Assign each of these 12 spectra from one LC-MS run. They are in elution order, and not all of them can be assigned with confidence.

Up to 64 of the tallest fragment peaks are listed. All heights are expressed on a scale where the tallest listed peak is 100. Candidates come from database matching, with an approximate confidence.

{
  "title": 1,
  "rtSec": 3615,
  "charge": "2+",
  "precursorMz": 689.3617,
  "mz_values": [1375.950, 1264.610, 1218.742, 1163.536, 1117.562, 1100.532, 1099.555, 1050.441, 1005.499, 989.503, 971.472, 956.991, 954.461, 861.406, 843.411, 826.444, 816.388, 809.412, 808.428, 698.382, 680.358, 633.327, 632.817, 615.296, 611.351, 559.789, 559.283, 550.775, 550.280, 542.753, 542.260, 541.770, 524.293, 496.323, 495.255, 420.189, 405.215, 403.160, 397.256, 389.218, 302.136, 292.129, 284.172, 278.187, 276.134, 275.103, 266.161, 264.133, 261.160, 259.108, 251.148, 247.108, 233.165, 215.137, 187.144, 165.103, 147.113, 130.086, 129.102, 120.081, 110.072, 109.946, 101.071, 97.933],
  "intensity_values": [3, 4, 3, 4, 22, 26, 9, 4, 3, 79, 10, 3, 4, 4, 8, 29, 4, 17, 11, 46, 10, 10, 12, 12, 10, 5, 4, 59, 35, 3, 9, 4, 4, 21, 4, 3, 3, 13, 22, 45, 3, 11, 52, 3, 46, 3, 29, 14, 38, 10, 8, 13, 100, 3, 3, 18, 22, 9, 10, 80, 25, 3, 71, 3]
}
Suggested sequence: IFQYQSDVIHK 99%
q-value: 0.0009
Fragment annotation: 233.165 a2; 120.081 imm F; 989.503 y8; 101.071 imm Q; 550.775 y9-NH3^2; 284.172 y2; 276.134 int. FQ; 698.382 y6; 389.218 b3; 261.160 b2; 550.280 y9-H2O^2; 266.161 y2-H2O; 826.444 y7; 1100.532 y9-NH3; 110.072 imm H; 147.113 y1; 1117.562 y9; 397.256 y3; 496.323 y4; 809.412 y7-NH3; 264.133 int. QY-CO; 632.817 y10^2; 292.129 int. QY; 808.428 y7-H2O; 680.358 parent-H2O^2; 129.102 y1-H2O; 611.351 y5; 130.086 y1-NH3; 1099.555 y9-H2O; 251.148 int. IH; 559.789 y9^2 isotope; 559.283 y9^2; 495.255 y8^2; 420.189 int. QYQ; 405.215 y7-NH3^2; 302.136 int. SDV

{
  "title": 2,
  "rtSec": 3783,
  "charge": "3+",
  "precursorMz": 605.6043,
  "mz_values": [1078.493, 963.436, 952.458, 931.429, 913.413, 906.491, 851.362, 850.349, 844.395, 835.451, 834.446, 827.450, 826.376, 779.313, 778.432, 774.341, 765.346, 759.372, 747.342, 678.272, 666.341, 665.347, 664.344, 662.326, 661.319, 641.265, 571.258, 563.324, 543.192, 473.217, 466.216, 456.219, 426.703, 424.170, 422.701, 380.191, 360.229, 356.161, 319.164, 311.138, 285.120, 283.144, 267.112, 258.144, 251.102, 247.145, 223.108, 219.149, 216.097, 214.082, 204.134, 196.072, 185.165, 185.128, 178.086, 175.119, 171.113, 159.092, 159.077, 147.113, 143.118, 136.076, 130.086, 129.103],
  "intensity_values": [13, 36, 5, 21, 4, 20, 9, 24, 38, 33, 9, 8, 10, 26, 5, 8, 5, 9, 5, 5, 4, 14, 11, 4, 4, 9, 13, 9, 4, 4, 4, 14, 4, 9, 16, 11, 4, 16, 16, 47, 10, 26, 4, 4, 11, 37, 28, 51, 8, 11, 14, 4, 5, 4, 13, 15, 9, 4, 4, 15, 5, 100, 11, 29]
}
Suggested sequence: YSQDGSVFSPYQHN[Deamidated]GK 99%
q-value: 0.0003
Fragment annotation: 136.076 imm Y; 844.395 y7; 129.103 y1-H2O; 223.108 a2; 931.429 y8; 422.701 y7^2; 319.164 y3; 147.113 y1; 204.134 y2; 456.219 y4; 1078.493 y9; 251.102 b2; 130.086 y1-NH3; 826.376 y15^2; 641.265 int. PYQHN[Deamidated]; 774.341 y14-NH3^2; 747.342 y6; 466.216 y8^2; 661.319 y12^2; 913.413 y8-H2O

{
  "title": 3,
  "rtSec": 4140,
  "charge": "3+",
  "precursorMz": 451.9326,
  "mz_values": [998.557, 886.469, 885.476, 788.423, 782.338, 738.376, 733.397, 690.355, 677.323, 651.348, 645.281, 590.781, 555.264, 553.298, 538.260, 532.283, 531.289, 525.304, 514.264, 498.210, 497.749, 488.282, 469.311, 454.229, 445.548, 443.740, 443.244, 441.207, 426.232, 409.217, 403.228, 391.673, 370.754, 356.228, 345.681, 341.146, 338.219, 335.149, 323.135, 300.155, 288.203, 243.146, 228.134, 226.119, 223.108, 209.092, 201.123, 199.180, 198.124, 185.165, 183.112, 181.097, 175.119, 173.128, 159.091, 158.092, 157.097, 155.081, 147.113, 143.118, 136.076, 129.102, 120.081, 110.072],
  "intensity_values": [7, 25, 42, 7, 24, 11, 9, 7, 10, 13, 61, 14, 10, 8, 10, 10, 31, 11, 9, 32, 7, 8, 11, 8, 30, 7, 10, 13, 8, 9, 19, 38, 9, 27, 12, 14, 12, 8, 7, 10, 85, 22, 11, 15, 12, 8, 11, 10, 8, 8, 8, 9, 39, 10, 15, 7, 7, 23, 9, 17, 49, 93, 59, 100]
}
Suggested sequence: INKLPGSLQDIR 75%
Fragment annotation: 288.203 y2; 885.476 y8; 175.119 y1; 531.289 y4; 356.228 b3; 403.228 y3; 338.219 b3-H2O; 228.134 b2; 469.311 b4; 443.244 y8^2; 514.264 y4-NH3; 788.423 y7; 158.092 y1-NH3; 998.557 y9

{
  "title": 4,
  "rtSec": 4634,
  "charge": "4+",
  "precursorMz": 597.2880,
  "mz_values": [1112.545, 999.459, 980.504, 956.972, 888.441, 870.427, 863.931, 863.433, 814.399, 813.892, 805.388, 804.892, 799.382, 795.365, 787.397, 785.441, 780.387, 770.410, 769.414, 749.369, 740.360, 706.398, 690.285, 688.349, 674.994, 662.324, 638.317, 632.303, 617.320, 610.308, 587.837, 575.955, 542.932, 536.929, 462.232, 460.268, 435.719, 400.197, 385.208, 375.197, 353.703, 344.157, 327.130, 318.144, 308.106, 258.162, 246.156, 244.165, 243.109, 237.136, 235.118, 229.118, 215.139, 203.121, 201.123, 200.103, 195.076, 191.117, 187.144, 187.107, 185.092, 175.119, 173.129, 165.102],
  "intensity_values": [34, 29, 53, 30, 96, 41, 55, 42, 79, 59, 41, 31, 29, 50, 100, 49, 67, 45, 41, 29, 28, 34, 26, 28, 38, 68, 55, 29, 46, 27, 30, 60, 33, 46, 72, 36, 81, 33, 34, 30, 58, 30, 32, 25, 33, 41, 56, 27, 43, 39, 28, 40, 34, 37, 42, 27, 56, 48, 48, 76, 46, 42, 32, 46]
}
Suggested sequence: ETGGQWVEEQKLEAHSDWVR at M+2 98%
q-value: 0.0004
Fragment annotation: 435.719 y7^2; 814.399 y13^2 isotope; 662.324 y5; 575.955 y14^3; 813.892 y13^2; 863.931 y14^2 isotope; 243.109 int. GGQ; 863.433 y14^2; 175.119 y1; 805.388 y13-NH3^2; 870.427 y7; 460.268 y3; 1112.545 y9; 400.197 y6^2; 542.932 y13^3; 327.130 b4-H2O; 804.892 y13-H2O^2; 344.157 int. TGGQ; 749.369 y12^2; 999.459 y8; 799.382 y6; 740.360 y12-H2O^2

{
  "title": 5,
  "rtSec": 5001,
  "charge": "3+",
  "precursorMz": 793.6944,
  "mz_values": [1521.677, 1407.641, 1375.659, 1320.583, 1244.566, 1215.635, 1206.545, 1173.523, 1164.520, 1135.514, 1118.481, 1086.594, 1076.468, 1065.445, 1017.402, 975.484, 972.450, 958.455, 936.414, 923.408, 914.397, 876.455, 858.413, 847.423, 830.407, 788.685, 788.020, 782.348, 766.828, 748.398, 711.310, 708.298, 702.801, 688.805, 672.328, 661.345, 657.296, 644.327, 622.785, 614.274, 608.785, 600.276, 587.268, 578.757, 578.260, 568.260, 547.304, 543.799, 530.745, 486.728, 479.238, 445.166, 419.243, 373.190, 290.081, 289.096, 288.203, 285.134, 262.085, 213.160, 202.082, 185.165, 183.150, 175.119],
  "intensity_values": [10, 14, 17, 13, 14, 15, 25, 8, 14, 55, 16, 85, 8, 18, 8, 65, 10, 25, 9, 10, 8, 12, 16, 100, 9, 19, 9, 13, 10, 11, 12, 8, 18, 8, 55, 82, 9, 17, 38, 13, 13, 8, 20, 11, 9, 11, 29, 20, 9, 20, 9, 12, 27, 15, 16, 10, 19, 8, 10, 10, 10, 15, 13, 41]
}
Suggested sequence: no confident match

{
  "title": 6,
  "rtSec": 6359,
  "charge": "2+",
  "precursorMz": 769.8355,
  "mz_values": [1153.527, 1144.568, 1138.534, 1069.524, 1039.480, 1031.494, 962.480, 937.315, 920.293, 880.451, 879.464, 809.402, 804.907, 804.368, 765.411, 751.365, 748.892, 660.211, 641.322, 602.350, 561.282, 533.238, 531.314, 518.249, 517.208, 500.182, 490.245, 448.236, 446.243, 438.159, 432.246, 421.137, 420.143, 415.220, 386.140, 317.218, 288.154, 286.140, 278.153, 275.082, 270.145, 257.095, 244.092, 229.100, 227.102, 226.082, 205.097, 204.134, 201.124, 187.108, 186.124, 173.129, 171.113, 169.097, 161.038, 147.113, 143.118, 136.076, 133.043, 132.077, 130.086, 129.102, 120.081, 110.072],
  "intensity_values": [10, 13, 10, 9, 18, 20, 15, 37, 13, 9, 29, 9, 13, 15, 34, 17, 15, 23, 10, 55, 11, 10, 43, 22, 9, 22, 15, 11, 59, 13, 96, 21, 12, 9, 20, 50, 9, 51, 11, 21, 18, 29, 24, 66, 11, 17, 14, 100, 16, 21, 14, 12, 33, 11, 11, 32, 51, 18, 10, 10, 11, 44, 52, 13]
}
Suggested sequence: C[Pyro-carbamidomethyl]IENC[Carbamidomethyl]NYAVDLGK 75%
Fragment annotation: 204.134 y2; 432.246 y4; 229.100 a2; 602.350 y6; 286.140 int. AVD; 143.118 int. AV-CO; 317.218 y3; 129.102 y1-H2O; 531.314 y5; 937.315 b7; 765.411 y7; 171.113 int. AV; 147.113 y1; 879.464 y8; 257.095 b2; 244.092 int. EN; 660.211 b5; 500.182 b4; 275.082 int. NC[Carbamidomethyl]; 187.108 y2-NH3; 386.140 b3; 136.076 imm Y; 1039.480 y9; 226.082 int. EN-H2O; 186.124 y2-H2O; 920.293 b7-NH3; 130.086 y1-NH3; 1153.527 y10; 133.043 imm C(cam); 415.220 y4-NH3; 517.208 int. IENC[Carbamidomethyl]

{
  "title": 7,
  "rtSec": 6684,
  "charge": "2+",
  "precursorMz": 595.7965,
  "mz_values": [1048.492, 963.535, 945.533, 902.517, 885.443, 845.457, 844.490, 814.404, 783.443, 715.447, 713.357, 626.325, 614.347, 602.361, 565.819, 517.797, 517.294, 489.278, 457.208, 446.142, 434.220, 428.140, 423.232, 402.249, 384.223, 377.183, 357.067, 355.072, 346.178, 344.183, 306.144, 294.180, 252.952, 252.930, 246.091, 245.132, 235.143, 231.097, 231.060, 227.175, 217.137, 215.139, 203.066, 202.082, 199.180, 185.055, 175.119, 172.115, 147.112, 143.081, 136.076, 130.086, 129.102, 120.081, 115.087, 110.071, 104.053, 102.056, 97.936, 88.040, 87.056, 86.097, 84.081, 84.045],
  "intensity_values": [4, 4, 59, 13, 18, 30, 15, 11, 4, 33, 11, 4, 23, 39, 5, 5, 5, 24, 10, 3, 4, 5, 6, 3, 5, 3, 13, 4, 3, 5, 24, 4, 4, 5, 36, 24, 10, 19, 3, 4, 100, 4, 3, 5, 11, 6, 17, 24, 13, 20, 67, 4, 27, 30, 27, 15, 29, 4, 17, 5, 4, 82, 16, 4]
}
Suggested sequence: [Carbamyl]-VYATSFGGFAK 70%
Fragment annotation: 136.076 imm Y; 120.081 imm F; 115.087 a1; 129.102 y1-H2O; 306.144 b2; 143.081 b1; 885.443 y9; 84.081 imm K-NH3; 147.112 y1; 814.404 y8; 713.357 y7; 626.325 y6; 130.086 y1-NH3; 434.220 y9-H2O^2; 1048.492 y10; 377.183 b3

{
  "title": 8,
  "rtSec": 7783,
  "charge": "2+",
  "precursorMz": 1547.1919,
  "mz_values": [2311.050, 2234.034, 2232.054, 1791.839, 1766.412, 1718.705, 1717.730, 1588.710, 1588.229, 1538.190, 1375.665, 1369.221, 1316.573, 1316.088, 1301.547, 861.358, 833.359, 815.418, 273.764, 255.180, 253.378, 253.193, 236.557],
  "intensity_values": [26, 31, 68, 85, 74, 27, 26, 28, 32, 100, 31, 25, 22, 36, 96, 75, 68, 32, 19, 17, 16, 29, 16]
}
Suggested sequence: FTVDC[Carbamidomethyl]THPVEDGIMDVANFEQFLHDR at M+1 60%
Fragment annotation: 1538.190 parent-NH3^2; 1301.547 b11; 1791.839 y15; 861.358 b7; 2232.054 y19; 833.359 a7; 815.418 y6; 1375.665 y11; 1717.730 b15

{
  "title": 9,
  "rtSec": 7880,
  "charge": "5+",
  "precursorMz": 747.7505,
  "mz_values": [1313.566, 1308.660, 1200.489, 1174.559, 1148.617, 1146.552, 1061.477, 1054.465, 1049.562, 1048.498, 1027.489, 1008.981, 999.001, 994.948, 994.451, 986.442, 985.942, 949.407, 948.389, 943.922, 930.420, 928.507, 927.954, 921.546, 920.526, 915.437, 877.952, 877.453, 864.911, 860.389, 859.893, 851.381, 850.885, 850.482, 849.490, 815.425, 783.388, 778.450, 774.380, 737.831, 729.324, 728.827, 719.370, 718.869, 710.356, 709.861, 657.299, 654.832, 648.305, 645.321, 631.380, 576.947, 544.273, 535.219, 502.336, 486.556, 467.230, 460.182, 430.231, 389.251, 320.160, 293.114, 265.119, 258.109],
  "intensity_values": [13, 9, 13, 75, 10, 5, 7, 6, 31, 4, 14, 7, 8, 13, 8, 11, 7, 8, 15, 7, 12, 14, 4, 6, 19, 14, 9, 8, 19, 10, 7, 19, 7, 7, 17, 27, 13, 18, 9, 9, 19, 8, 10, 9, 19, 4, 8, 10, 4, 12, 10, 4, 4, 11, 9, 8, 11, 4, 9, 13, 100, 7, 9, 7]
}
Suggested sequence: QEFFLKDDAQHDPFWTYEQC[Carbamidomethyl]VEAAFEIGGKK at M+1 98%
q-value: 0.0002
Fragment annotation: 1049.562 y10; 710.356 y13-NH3^2; 851.381 b14-NH3^2; 729.324 b12-NH3^2; 864.911 y15^2; 920.526 y9; 778.450 y7; 849.490 y8; 915.437 y16^2; 389.251 y4; 994.948 b16-NH3^2; 783.388 y14^2; 535.219 b4-NH3; 654.832 y12^2; 719.370 y13^2 isotope; 631.380 y6; 860.389 b14^2 isotope; 1148.617 y11; 774.380 y14-H2O^2; 737.831 b12^2; 1308.660 y12; 502.336 y5; 265.119 int. TY; 718.869 y13^2; 994.451 b16-H2O^2; 728.827 b12-H2O^2; 850.885 b14-H2O^2; 859.893 b14^2; 943.922 b15-H2O^2; 293.114 int. YE; 258.109 b2; 576.947 y15^3; 709.861 y13-H2O^2; 648.305 b5-NH3

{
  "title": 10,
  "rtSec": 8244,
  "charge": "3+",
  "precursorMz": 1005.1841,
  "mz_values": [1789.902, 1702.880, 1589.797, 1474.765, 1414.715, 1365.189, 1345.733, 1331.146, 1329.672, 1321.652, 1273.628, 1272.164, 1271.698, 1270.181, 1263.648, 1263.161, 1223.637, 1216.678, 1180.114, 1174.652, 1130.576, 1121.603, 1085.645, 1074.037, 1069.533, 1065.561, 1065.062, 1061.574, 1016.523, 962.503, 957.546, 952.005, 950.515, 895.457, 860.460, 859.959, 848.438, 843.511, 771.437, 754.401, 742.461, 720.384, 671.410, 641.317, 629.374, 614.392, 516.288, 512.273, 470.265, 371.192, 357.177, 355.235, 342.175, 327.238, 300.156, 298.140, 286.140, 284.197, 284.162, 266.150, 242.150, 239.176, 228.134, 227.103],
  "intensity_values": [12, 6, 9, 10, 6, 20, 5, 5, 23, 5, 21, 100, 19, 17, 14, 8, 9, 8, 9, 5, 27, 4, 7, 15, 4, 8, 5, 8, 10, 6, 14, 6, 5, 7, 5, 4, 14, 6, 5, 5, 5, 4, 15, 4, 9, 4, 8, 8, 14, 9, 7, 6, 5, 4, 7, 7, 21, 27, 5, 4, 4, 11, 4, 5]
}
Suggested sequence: LAVADPSVLDELSLDEEMKNTLLNNIR at M+1 90%
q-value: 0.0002
Fragment annotation: 1272.164 y22^2; 1130.576 y19^2; 284.197 b3; 1329.672 y23^2; 286.140 int. VAD; 1365.189 y24^2; 1074.037 y18^2; 1263.648 y22-NH3^2; 957.546 y8; 470.265 b5; 1789.902 y15; 1016.523 y17^2; 1474.765 y12; 1589.797 y13; 1180.114 y20^2; 1223.637 b12; 629.374 y5; 512.273 int. PSVLD; 516.288 y4; 1216.678 y10; 1263.161 y22-H2O^2; 895.457 y15^2; 357.177 int. AVAD; 1085.645 y9; 355.235 b4; 952.005 y16^2; 1702.880 y14; 1414.715 y25^2; 843.511 y7; 1345.733 y11; 284.162 int. PSV; 342.175 int. LNN; 742.461 y6; 641.317 int. PSVLDE; 266.150 int. PSV-H2O; 242.150 int. AVA; 327.238 a4; 228.134 int. LN

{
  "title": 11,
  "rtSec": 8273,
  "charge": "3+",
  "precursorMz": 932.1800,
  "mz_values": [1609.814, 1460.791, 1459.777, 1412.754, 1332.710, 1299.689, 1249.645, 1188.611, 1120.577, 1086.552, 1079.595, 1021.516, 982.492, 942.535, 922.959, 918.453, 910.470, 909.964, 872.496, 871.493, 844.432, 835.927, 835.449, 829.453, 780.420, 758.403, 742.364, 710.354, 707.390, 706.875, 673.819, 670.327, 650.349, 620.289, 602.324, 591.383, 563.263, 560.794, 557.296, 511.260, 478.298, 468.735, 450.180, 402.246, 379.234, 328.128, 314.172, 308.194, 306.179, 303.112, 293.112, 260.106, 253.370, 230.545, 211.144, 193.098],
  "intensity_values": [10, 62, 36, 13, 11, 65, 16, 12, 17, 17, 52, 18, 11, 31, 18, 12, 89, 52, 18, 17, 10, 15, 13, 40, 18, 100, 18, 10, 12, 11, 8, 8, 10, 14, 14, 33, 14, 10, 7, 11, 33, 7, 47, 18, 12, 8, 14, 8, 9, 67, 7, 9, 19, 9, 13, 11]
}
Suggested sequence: LAEVEEAPPLAVLPIYSQLPSDLQAK at M+3 90%
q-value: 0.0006
Fragment annotation: 758.403 y7; 1460.791 y13 isotope; 1459.777 y13; 742.364 b7; 872.496 y8 isotope; 1120.577 b11; 871.493 y8; 1249.645 y11; 314.172 b3; 918.453 b9-H2O; 557.296 y5-NH3

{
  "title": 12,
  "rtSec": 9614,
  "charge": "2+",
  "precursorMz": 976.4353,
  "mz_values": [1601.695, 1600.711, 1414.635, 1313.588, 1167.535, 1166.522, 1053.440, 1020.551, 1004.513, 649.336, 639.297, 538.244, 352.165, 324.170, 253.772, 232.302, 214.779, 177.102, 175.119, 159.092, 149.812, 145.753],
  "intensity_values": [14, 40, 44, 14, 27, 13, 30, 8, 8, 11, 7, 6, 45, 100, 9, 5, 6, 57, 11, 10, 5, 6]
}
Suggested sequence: [Carbamidomethyl]-FFWTFLC[Carbamidomethyl]EDLTMER 70%
Fragment annotation: 324.170 a2; 177.102 a1; 352.165 b2; 1414.635 y11; 1600.711 y12; 1053.440 y8; 1313.588 y10; 1166.522 y9; 175.119 y1; 649.336 y5; 159.092 imm W; 639.297 b4; 538.244 b3

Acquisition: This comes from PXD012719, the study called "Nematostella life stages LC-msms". organism=Nematostella vectensis. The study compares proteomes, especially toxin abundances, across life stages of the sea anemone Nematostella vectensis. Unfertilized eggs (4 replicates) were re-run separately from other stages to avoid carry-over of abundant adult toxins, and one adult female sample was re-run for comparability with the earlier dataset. Cleaved with trypsin. Data were collected with HCD fragmentation on Q Exactive.